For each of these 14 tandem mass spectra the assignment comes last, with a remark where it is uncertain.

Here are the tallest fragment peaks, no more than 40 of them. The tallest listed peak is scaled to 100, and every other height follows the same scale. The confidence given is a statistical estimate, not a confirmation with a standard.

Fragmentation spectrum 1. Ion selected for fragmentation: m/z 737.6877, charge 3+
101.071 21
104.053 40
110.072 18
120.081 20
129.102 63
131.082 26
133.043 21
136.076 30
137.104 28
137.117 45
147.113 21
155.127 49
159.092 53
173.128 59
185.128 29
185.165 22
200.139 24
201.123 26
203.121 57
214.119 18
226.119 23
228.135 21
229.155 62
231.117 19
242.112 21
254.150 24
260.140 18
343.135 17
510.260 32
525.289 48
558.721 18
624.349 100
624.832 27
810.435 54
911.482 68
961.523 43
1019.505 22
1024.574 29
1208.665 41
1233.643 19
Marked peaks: y1+ 155.127; y5+ 525.289; y6+ 624.349; y7+ 810.435; y8+ 911.482; y9+ 1024.574; y1-H2O+ 137.117; y12-H2O++ 624.832; int. GVG 214.119; int. AGV 228.135; Imm-C(cam) 133.043; Imm-W 159.092
Ranking:
- SGGC[Carbamidomethyl]GAGAGVGGGNGALTWVNNAAK[Label:13C(6)15N(2)] 90%
Modifications: carbamidomethylation on C4 and a heavy SILAC label on K25; Monoisotopic mass: 2210.0378 Da

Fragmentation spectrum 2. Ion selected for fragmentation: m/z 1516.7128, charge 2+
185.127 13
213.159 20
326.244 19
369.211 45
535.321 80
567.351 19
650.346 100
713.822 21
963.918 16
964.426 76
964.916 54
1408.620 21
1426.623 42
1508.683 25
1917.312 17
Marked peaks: y1+ 185.127; y3+ 369.211; y4+ 535.321; y5+ 650.346; y17++ 964.426; b2+ 213.159; b3+ 326.244; y12-H2O+ 1408.620; b6-H2O+ 567.351
Ranking:
- LVIASTLYEDGTLDDGEYNPTDDR[Label:13C(6)15N(4)]PSR[Label:13C(6)15N(4)] 90%
Modifications: a heavy SILAC label on R24 and a heavy SILAC label on R27; Monoisotopic mass: 3031.4161 Da

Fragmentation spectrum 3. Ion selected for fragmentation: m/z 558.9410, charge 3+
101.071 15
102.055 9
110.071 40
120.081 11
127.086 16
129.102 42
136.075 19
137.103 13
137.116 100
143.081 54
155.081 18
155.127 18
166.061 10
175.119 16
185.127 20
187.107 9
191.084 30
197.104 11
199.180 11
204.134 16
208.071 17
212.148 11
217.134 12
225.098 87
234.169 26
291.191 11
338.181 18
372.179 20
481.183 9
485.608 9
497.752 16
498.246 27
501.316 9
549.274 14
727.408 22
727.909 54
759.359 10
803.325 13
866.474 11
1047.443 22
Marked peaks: y1+ 155.127; y2+ 212.148; y3+ 372.179; y7+ 803.325; y9+ 1047.443; b2+ 225.098; b3+ 338.181; y1-H2O+ 137.116; a2+ 197.104; int. GPK[Label:13C(6)15N(2)] 291.191; Imm-H 110.071; Imm-F 120.081
Ranking:
- SHLGPK[Label:13C(6)15N(2)]PFGC[Carbamidomethyl]DVC[Carbamidomethyl]GK[Label:13C(6)15N(2)] 99%
Modifications: a heavy SILAC label on K6, carbamidomethylation on C10, carbamidomethylation on C13 and a heavy SILAC label on K15; Monoisotopic mass: 1673.7989 Da

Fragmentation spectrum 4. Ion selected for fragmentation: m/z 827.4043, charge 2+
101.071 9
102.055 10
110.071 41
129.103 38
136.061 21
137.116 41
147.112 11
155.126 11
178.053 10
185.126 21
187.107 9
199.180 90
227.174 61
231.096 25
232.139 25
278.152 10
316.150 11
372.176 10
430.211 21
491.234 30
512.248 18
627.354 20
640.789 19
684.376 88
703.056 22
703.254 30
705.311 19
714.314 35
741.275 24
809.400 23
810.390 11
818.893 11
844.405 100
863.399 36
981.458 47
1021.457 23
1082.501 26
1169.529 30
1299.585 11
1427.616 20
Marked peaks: -
Ranking: unknown

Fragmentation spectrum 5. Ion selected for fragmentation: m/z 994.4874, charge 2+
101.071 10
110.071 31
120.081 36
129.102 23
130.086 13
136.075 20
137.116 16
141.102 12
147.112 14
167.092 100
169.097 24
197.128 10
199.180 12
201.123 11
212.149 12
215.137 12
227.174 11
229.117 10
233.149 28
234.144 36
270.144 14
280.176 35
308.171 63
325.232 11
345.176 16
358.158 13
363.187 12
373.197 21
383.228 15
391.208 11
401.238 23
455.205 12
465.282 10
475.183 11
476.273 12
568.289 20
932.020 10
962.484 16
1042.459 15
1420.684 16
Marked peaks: y1+ 147.112; y2+ 234.144; y3+ 363.187; y4+ 476.273; y12+ 1420.684; b2+ 308.171; b3+ 455.205; b4+ 568.289; b8+ 1042.459; y1-H2O+ 129.102; y1-NH3+ 130.086; y3-H2O+ 345.176; b3-CH4SO+ 391.208; a1+ 167.092; a2+ 280.176; precursor-CH4SO++ 962.484; int. LL-CO 199.180; int. DL-CO 201.123; int. LL 227.174; int. DL 229.117; int. LED 358.158; int. PDFD 475.183; Imm-H 110.071; Imm-F 120.081
Ranking:
- H[Carbamidomethyl]LM[Oxidation]LPDFDLLEDIESK 55%
- [Carbamidomethyl]-HLM[Oxidation]LPDFDLLEDIESK 20%

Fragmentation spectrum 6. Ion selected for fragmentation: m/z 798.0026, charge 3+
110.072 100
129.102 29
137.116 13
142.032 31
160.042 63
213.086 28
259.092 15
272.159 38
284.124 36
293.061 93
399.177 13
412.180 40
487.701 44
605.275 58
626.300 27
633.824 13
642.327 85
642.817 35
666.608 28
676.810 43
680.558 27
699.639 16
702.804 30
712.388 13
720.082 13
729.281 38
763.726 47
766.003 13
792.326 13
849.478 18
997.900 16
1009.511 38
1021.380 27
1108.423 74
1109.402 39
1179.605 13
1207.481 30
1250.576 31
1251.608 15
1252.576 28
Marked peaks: y4+ 605.275; y8+ 1021.380; y9+ 1108.423; y10+ 1207.481; b3+ 399.177; precursor-NH3+++ 792.326; Imm-H 110.072
Ranking:
- FNHHC[Carbamidomethyl]K[Label:13C(6)15N(2)]DHTVSGDEDYC[Carbamidomethyl]PR[Label:13C(6)15N(4)] 90%
Modifications: carbamidomethylation on C5, a heavy SILAC label on K6, carbamidomethylation on C17 and a heavy SILAC label on R19; Monoisotopic mass: 2390.9876 Da

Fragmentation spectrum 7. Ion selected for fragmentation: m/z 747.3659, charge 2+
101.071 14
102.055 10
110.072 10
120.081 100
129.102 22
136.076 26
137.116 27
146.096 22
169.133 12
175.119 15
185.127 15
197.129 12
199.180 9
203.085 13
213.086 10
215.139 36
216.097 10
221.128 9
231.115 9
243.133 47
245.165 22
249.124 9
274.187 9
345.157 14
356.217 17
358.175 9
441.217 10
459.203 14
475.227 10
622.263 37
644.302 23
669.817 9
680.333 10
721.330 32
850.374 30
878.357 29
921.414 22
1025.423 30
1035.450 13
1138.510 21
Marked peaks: y1+ 175.119; y3+ 475.227; y7+ 878.357; y8+ 1025.423; y9+ 1138.510; b2+ 243.133; b3+ 356.217; a1+ 102.055; a2+ 215.139; Imm-F 120.081
Ranking:
- ELILFSNSDNE[Carbamidomethyl]R 70%

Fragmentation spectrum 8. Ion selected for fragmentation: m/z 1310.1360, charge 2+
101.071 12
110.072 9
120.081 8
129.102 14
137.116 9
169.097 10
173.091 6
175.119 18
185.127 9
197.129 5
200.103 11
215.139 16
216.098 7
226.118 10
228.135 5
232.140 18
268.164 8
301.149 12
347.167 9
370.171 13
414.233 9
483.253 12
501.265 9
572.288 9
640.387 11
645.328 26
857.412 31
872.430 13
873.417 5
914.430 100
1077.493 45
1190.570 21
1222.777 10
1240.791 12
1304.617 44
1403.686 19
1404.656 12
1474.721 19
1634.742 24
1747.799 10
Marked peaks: y1+ 175.119; y2+ 347.167; y5+ 645.328; y7+ 857.412; y8+ 914.430; y9+ 1077.493; y10+ 1190.570; y11+ 1304.617; y12+ 1403.686; y13+ 1474.721; y14+ 1634.742; b2+ 215.139; b4+ 414.233; b5+ 501.265; b8+ 872.430; b2-H2O+ 197.129; b3-H2O+ 268.164; b5-H2O+ 483.253; int. TA 173.091; int. AQ 200.103; int. QS 216.098; int. NL 228.135; int. TAQ 301.149; Imm-Q 101.071
Ranking:
- ITAQSIEELC[Carbamidomethyl]AVNLYGPDAQVD[Carbamidomethyl]R 70%

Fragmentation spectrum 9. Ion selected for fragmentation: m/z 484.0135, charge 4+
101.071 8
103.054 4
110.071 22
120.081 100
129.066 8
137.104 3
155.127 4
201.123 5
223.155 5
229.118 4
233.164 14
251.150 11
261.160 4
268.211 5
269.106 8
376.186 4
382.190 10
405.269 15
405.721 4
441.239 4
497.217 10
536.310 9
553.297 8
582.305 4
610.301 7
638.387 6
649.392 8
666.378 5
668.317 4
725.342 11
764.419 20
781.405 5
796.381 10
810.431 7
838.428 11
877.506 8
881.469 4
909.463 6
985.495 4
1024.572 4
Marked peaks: y1+ 155.127; y2+ 268.211; y3+ 405.269; y4+ 536.310; y5+ 649.392; y6+ 764.419; y7+ 877.506; y8+ 1024.572; b2+ 129.066; b8+ 796.381; b9+ 909.463; a2+ 101.071; a9+ 881.469; int. DL-CO 201.123; int. HL-CO 223.155; int. DL 229.118; int. IF-CO 233.164; int. HL 251.150; int. IF 261.160; int. MH 269.106; int. FLD 376.186; int. LMH 382.190; int. DLMH 497.217; Imm-H 110.071; Imm-F 120.081
Ranking:
- AGDLR[Label:13C(6)15N(4)]DTGIFLDLMHLK[Label:13C(6)15N(2)] 99%
Modifications: a heavy SILAC label on R5 and a heavy SILAC label on K17; Monoisotopic mass: 1932.0258 Da

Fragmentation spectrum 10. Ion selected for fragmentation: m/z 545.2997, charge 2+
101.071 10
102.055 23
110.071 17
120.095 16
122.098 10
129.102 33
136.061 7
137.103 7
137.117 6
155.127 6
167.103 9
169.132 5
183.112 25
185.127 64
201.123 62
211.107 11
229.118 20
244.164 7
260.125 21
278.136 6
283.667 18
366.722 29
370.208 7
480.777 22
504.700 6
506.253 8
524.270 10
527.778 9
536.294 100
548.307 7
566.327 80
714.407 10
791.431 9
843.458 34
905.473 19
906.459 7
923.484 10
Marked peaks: y1+ 185.127; y3+ 370.208; y5+ 566.327; y5++ 283.667; y6++ 366.722; y8++ 480.777; b2+ 229.118; b4+ 524.270; b7+ 791.431; b8+ 905.473; b2-H2O+ 211.107; b4-H2O+ 506.253; a1+ 102.055; a2+ 201.123; precursor-H2O++ 536.294
Ranking:
- EVER[Label:13C(6)15N(4)]PVANR[Label:13C(6)15N(4)] 99%
Modifications: a heavy SILAC label on R4 and a heavy SILAC label on R9; Monoisotopic mass: 1088.5841 Da

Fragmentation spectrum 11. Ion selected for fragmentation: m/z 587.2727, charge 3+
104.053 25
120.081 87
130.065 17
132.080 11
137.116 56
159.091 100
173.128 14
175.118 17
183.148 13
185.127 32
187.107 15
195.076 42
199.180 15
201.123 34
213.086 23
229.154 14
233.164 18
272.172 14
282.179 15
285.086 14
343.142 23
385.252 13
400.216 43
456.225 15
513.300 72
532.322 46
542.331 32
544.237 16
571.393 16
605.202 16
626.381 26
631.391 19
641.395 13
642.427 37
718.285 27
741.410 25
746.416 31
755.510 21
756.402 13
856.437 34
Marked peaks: y1+ 185.127; y3+ 400.216; y4+ 513.300; y5+ 626.381; y6+ 741.410; y7+ 856.437; b5+ 605.202; b6+ 718.285; Imm-M 104.053; Imm-W 159.091
Ranking:
- MDPM[Oxidation]NIWDDIITNR[Label:13C(6)15N(4)] 55%
- M[Oxidation]DPMNIWDDIITNR[Label:13C(6)15N(4)] 40%

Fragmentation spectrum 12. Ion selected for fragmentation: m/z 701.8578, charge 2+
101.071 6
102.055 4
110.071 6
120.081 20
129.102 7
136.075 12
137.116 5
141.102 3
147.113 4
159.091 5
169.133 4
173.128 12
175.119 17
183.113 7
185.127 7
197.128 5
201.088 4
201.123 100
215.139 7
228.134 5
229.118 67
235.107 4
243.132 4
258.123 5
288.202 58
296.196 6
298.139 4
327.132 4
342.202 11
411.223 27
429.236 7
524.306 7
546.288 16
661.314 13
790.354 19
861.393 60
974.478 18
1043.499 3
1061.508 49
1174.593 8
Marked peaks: y1+ 175.119; y2+ 288.202; y4+ 546.288; y5+ 661.314; y6+ 790.354; y7+ 861.393; y8+ 974.478; y9+ 1061.508; y10+ 1174.593; b2+ 229.118; b3+ 342.202; b4+ 429.236; y9-H2O+ 1043.499; b4-H2O+ 411.223; b5-H2O+ 524.306; a2+ 201.123; int. IA 185.127; int. AE 201.088; Imm-E 102.055
Ranking:
- DIISIAEDE[Methyl]DLR 70%
- DIISIAEDED[Methyl]LR 20%

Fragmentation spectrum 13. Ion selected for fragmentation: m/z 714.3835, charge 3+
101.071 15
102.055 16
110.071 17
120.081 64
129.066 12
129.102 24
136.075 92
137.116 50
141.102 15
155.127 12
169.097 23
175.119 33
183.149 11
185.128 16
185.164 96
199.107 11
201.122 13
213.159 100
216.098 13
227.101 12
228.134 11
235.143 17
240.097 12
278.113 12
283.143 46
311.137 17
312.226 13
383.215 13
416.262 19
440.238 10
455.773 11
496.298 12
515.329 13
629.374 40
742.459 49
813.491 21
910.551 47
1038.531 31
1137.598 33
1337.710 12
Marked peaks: y1+ 175.119; y3+ 383.215; y4+ 496.298; y8+ 1038.531; y9+ 1137.598; y11+ 1337.710; b2+ 213.159; b3+ 312.226; a2+ 185.164; int. LA 185.128; int. SI 201.122; int. NT 216.098; int. VQ 228.134; int. YN 278.113; Imm-Q 101.071; Imm-E 102.055; Imm-H 110.071; Imm-Y 136.075
Ranking:
- VLVYNNTSIVQD[Carbamidomethyl]EILAHR 20%
- VLVYNNTSIVQDE[Carbamidomethyl]ILAHR 20%

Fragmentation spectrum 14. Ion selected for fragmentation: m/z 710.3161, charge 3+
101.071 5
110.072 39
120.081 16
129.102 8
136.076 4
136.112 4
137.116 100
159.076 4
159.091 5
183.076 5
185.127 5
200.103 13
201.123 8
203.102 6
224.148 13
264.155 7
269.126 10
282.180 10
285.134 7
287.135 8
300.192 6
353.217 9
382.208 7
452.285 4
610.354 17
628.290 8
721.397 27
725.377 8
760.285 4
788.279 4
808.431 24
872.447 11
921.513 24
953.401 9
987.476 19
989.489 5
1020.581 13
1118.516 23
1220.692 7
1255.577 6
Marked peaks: y1+ 185.127; y2+ 282.180; y3+ 353.217; y4+ 452.285; y6+ 610.354; y7+ 725.377; y8+ 872.447; y9+ 987.476; y10+ 1118.516; y11+ 1255.577; y11++ 628.290; y17++ 953.401; b2+ 224.148; Imm-H 110.072; Imm-F 120.081
Ranking:
- SK[Label:13C(6)15N(2)]GESDDFHMDFDSAVAPR[Label:13C(6)15N(4)] 99%
Modifications: a heavy SILAC label on K2 and a heavy SILAC label on R19; Monoisotopic mass: 2127.9287 Da

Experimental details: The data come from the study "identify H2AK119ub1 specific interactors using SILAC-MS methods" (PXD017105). Biological source: Homo sapiens. Sample conditions: strain: HEK293T; material: nuclear extract pull-down; extract: mononucleosome pull-down, in-gel digest; bait: H2AK119ub1 mononucleosome and unmodified H2A mononucleosome mixed. Cleaved with trypsin. Fragmentation was carried out by HCD, with Q Exactive as the instrument.